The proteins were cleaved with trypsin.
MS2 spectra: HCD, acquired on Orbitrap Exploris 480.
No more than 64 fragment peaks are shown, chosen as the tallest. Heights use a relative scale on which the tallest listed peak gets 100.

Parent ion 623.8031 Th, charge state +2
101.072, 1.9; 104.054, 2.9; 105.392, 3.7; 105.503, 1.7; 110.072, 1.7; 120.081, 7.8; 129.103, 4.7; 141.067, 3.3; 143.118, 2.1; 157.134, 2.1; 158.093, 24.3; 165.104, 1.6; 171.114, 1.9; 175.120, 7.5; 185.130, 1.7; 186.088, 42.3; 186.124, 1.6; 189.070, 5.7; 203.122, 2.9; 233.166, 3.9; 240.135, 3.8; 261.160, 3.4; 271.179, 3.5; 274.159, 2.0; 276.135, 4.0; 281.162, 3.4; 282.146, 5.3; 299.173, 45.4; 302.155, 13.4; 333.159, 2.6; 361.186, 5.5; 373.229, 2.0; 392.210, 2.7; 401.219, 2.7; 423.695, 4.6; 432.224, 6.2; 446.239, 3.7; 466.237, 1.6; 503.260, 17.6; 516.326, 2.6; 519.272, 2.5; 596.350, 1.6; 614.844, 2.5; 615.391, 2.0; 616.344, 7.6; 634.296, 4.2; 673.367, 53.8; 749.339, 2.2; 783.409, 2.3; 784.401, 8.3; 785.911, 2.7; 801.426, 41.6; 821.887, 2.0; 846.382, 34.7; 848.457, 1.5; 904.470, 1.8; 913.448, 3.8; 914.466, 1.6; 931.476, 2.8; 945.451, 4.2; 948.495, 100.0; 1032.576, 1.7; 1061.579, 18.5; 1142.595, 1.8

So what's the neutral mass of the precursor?
That works out to 1245.592 Da: (m/z − 1.00728) × 2.

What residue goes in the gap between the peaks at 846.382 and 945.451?
The observed gap, 99.069, agrees with the residue mass of valine (V), 99.068.

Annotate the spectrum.
175.120 = y1 +R; 519.272 = y4 +VNM; 634.296 = y5 +D; 846.382 = y7 +PD; 423.695 = y7(2+); 945.451 = y8 +V; 189.070 = b2 +MG; 302.155 = b3 +I; 401.219 = b4 +V; 158.093 = y1-NH3; 274.159 = a3; 373.229 = a4; 104.054 = imm. M

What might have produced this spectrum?
MGIVPDDVNMR
Posterior probability: 99%
Looks chimeric with: NAIFQGIAAGER, charge 2, m/z 623.83; its peaks: 186.088 = b2; 299.173 = b3; 361.186 = y3; 432.224 = y4; 446.239 = b4; 503.260 = y5; 616.344 = y6; 673.367 = y7; 801.426 = y8; 948.495 = y9; 1061.579 = y10